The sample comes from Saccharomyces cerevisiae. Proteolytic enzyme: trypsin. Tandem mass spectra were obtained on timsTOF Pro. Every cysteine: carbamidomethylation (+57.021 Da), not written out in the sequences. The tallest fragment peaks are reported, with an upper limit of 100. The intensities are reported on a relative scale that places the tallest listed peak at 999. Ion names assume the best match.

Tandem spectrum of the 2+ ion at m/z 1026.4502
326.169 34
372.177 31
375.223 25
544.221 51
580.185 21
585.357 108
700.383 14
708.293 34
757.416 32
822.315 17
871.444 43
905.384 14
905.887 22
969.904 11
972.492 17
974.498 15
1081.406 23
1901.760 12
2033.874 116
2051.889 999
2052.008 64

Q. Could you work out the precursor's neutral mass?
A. 2050.886 Da [(m/z − 1.00728) × 2].

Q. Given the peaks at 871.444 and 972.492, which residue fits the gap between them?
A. Taking the difference yields 101.048, in agreement with threonine (T), residue mass 101.048.

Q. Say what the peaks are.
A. 375.223 = y3, 585.357 = y5, 700.383 = y6, 757.416 = y7, 871.444 = y8, 972.492 = y9, 905.384 = y16^2, 969.904 = y17^2, 372.177 = b3, 544.221 = b5, 822.315 = b7, 2051.889 = prec, 326.169 = internal DPI, 905.887 = y16^2+i

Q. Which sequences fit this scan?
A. LEEGDYDEETNGDPIDLK
Match probability: 99%